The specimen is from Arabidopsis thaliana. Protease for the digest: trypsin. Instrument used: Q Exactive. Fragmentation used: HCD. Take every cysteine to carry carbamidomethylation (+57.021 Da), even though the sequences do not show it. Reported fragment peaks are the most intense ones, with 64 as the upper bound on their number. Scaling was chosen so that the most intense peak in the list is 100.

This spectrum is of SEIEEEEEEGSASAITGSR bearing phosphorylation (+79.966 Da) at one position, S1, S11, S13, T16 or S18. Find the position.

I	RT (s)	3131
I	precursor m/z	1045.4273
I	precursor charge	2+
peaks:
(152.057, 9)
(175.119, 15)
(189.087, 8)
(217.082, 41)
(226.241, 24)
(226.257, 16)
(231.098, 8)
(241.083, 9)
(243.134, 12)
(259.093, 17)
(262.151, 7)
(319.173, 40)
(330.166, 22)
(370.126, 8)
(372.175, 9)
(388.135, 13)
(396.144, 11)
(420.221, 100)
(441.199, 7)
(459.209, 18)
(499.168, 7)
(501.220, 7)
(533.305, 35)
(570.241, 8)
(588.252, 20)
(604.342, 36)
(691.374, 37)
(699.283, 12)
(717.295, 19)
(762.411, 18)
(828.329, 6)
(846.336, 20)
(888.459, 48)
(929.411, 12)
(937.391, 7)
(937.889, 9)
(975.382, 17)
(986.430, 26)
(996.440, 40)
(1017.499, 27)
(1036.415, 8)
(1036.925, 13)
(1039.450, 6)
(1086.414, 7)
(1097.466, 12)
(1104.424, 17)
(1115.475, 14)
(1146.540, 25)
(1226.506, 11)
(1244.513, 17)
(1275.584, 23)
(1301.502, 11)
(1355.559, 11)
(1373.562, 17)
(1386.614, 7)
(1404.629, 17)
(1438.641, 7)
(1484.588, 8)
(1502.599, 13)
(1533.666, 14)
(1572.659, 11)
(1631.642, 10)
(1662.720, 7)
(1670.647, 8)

Agreement with y7 at 691.374 and y8 at 762.411 is found for S11 but not for S13. With the modification on S11 there is a fit to y4 at 420.221, y6 at 604.342 and y7 at 691.374; with it on T16 there is not. Evidence: y3 at 319.173, y4 at 420.221 and y7 at 691.374. Fits S11. Does not fit S18. Localized to S11: SEIEEEEEEGS(ph)ASAITGSR.

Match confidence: 0.99
Fragment matches:
- 175.119: y1
- 189.087: a2
- 217.082: b2
- 231.098: internal EE-CO
- 241.083: internal EE-H2O
- 243.134: internal EI
- 259.093: internal EE
- 262.151: y2
- 319.173: y3
- 330.166: b3
- 370.126: internal EEE-H2O
- 372.175: internal EIE
- 388.135: internal EEE
- 420.221: y4
- 441.199: b4-H2O
- 459.209: b4
- 501.220: internal EIEE
- 533.305: y5
- 570.241: b5-H2O
- 588.252: b5
- 604.342: y6
- 691.374: y7
- 699.283: b6-H2O
- 717.295: b6
- 762.411: y8
- 828.329: b7-H2O
- 846.336: b7
- 888.459: y10-H3PO4
- 929.411: y9
- 937.391: y17^2
- 937.889: y17^2+i
- 975.382: b8
- 986.430: y10
- 996.440: precursor-H3PO4^2
- 1017.499: y11-H3PO4
- 1036.415: precursor-H2O^2
- 1036.925: precursor-H2O^2+i
- 1086.414: b9-H2O
- 1097.466: y11-H2O
- 1104.424: b9
- 1115.475: y11
- 1146.540: y12-H3PO4
- 1226.506: y12-H2O
- 1244.513: y12
- 1275.584: y13-H3PO4
- 1301.502: b12-H3PO4
- 1355.559: y13-H2O
- 1373.562: y13
- 1404.629: y14-H3PO4
- 1484.588: y14-H2O
- 1502.599: y14
- 1533.666: y15-H3PO4
- 1572.659: b15-H3PO4
- 1631.642: y15
- 1662.720: y16-H3PO4
- 1670.647: b15